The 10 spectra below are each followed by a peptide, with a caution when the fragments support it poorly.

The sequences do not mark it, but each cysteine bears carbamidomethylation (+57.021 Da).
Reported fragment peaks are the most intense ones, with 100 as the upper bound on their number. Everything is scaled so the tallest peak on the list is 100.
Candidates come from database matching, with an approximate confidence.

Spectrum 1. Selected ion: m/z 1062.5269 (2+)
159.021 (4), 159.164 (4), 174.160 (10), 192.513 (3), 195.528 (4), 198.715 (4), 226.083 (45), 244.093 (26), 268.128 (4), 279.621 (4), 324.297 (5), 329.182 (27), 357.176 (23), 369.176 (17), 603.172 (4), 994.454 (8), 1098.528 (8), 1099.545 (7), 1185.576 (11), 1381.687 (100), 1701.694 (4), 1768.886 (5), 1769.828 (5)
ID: (+42.01)-SNLPTSTPVSPSNLAEENPK (90%)
PTMs: acetylation on the N-terminus
Protein: Uncharacterized protein ZK673.6 (ZK673.6, Q09378)
Order not fixed by the main ion series: S1-N2, P4-T7, P8-V9, P11-K20
Labelled peaks:
1098.528	y10
1185.576	y11
1381.687	y13
244.093	b2
357.176	b3
226.083	b2-H2O
329.182	a3

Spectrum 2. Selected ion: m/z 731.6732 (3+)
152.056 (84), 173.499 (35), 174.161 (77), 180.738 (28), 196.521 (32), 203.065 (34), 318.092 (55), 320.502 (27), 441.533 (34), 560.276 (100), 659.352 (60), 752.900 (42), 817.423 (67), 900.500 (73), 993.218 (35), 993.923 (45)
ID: (+42.01)-ASDDEEDFTQLQINQNRK (60%) / something unlisted (40%)
Labelled peaks:
659.352	y5
900.500	y7
752.900	y12 2+
817.423	y13 2+
318.092	internal-SDD

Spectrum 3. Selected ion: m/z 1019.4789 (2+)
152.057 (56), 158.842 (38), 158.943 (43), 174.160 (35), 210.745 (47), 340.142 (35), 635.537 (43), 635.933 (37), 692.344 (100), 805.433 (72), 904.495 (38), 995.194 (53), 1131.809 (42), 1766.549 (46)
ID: FANEDDDDVIVITSDEIK (60%) / something unlisted (40%)
Labelled peaks:
692.344	y6
805.433	y7
904.495	y8

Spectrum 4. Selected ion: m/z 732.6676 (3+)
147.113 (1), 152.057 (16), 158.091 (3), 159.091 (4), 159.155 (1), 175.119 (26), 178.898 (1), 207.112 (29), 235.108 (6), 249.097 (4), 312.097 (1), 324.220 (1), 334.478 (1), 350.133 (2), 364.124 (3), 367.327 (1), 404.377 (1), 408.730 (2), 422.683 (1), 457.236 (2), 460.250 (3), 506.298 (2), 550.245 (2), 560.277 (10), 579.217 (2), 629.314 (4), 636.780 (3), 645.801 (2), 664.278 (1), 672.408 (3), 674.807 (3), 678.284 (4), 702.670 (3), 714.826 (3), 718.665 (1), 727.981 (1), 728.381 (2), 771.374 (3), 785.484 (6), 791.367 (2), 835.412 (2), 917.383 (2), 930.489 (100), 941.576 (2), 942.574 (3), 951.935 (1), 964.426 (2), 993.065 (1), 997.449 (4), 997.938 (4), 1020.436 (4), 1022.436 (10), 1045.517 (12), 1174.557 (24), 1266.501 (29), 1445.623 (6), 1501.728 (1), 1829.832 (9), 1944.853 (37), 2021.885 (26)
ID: SFDCQLRDEDNAVRWER (90%)
PTMs: only the fixed ones
Protein: WD repeat-containing protein 89 (CELE_T18D3.1, Q22540)
Order not fixed by the main ion series: S1-F2, C4-D8, A12-E16
Labelled peaks:
175.119	y1
408.730	y6 2+
930.489	y7
1045.517	y8
1174.557	y9
235.108	b2
350.133	b3
1022.436	b8
1266.501	b10
2021.885	b16
158.091	y1-NH3
629.314	y4-NH3
728.381	y5-NH3
457.236	y7-NH3 2+
636.780	y10-NH3 2+
714.826	y11-NH3 2+
771.374	y12-NH3 2+
835.412	y13-NH3 2+
1829.832	y14-NH3
1944.853	y15-NH3
207.112	a2
159.091	immonium W

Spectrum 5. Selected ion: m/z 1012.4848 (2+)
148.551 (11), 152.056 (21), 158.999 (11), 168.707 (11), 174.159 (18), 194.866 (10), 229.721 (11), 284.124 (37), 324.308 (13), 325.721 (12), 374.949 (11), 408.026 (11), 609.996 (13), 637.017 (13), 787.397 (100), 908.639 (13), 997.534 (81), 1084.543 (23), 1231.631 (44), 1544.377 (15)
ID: DSVVDNYFSPLPNNSDLK (60%) / something unlisted (40%)
Labelled peaks:
787.397	y7
997.534	y9
1084.543	y10
1231.631	y11
284.124	b3-H2O

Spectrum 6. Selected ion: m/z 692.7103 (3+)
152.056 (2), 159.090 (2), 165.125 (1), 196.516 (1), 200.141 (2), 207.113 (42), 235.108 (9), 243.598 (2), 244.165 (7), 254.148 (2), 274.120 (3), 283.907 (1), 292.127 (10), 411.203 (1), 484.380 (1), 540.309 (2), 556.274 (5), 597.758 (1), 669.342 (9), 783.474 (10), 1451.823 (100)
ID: SFGFSVPPFVDLPISNKPK (90%)
PTMs: none
Protein: ATP-dependent RNA helicase (B0511.6, O61815)
Order not fixed by the main ion series: S1-F2, F4-V6, P7-L12, P13-K17, P18-K19
Labelled peaks:
244.165	y2
783.474	y7
1451.823	y13
235.108	b2
292.127	b3
274.120	b3-H2O
207.113	a2
540.309	internal-PISNK
556.274	internal-PPFVD

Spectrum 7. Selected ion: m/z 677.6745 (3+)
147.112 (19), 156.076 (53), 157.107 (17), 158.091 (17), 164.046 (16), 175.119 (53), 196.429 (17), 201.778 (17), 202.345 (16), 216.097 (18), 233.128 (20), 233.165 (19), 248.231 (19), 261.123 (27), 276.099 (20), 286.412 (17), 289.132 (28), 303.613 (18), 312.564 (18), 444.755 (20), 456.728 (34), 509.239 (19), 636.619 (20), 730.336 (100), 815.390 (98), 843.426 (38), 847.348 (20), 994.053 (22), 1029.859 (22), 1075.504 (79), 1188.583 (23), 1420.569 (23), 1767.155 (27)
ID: KPEEYPAPYLLSSVETAH (90%)
PTMs: none
Protein: Uncharacterized protein K12H4.5 (K12H4.5, P34526)
Order not fixed by the main ion series: K1-A7, S12-A17
Labelled peaks:
156.076	y1
730.336	y7
843.426	y8
815.390	b7
456.728	b8 2+
1075.504	b9
1188.583	b10
233.128	internal-YP-CO
261.123	internal-YP

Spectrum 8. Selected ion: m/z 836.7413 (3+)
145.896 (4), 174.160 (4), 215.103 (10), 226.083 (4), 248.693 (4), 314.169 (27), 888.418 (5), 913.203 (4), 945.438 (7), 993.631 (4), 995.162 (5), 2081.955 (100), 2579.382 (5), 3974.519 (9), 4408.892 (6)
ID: DVVIPSDSEQNTYDVRDLIDSK (60%) / something unlisted (40%)
Labelled peaks:
2081.955	y18
215.103	b2
314.169	b3

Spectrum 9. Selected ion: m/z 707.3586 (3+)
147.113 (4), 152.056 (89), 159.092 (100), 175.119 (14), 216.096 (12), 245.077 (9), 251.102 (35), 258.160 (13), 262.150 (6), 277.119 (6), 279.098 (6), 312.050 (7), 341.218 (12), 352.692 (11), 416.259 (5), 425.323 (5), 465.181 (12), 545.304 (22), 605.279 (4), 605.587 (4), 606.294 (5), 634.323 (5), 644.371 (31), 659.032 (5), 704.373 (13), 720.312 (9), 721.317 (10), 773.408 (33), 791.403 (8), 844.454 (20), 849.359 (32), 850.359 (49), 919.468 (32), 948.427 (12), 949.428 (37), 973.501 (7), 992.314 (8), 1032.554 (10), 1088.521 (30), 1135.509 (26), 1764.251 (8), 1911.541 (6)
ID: VRTEFASQLDEAEVEQLR (99%)
PTMs: none
Order not fixed by the main ion series: V1-A6, Q16-L17
Labelled peaks:
175.119	y1
416.259	y3
545.304	y4
644.371	y5
773.408	y6
844.454	y7
973.501	y8
1088.521	y9
704.373	b6
352.692	b6 2+
791.403	b7
919.468	b8
1032.554	b9

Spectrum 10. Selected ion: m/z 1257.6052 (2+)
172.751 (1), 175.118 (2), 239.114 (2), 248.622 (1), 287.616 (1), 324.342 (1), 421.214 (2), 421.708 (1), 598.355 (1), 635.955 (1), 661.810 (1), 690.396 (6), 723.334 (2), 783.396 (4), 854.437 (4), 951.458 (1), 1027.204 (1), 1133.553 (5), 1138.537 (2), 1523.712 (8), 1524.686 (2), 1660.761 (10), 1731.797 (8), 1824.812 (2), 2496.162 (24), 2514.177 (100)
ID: THTVTSGVAHGAFDNDVDALMSLR (90%)
PTMs: none
Protein: Propionyl-CoA carboxylase beta chain, mitochondrial (pccb-1, Q20676)
Order not fixed by the main ion series: T1-H2, T3-V8, G11-D14, N15-D18, A19-L23
Labelled peaks:
175.118	y1
690.396	y6
1133.553	y10
1523.712	y14
1660.761	y15
1731.797	y16
1138.537	y22 2+
239.114	b2
783.396	b8
854.437	b9
1824.812	b18
421.214	b4-H2O

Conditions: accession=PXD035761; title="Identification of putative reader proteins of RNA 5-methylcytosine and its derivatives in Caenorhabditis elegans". The analysed material came from Caenorhabditis elegans. Digestion of the proteins employed trypsin. The mass spectrometer used for acquisition was Q Exactive. These are deconvoluted peaks, so an ion of higher charge, the precursor included, can appear at its 1+ m/z.